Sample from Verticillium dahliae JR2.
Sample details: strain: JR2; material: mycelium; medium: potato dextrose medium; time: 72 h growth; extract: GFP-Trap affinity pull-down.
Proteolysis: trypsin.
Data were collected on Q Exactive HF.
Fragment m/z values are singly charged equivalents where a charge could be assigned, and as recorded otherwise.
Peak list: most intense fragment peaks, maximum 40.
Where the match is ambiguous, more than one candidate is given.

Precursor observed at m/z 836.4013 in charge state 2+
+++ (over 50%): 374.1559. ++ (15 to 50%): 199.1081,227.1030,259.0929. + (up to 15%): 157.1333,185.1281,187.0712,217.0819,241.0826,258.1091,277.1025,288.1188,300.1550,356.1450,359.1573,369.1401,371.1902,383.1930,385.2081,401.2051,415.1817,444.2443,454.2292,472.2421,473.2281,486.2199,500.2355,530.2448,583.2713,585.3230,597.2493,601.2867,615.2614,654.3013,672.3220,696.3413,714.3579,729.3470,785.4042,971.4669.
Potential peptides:
#1 AITDAIEAGELDVPEE, 99%
Chemical formula: C71H114N16O30
Mass error: -0.4 ppm
Explained intensity: 86%
Backbone bonds with an ion: 10 of 15
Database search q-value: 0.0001
Source protein: 60S ribosomal protein L12 (BJF96_g9574, A0A2J8F005)
Matched peaks: {"157.13": "a(2)", "185.13": "b(2)", "187.07": "int(DA)", "199.11": "int(PE-CO)", "217.08": "int(TD)", "227.10": "int(PE)", "258.11": "int(EAG)", "259.09": "y(2)-H2O", "277.10": "y(2)", "288.12": "int(TDA)", "300.16": "int(DAI)", "356.15": "y(3)-H2O", "371.19": "int(IEAG)", "374.16": "y(3)", "383.19": "b(4)-H2O", "385.21": "int(AIEA)", "401.21": "b(4)", "415.18": "int(GELD)", "444.24": "a(5)", "454.23": "b(5)-H2O", "472.24": "b(5)", "473.23": "y(4)", "585.32": "b(6)", "714.36": "b(7)", "785.40": "b(8)", "971.47": "b(10)"}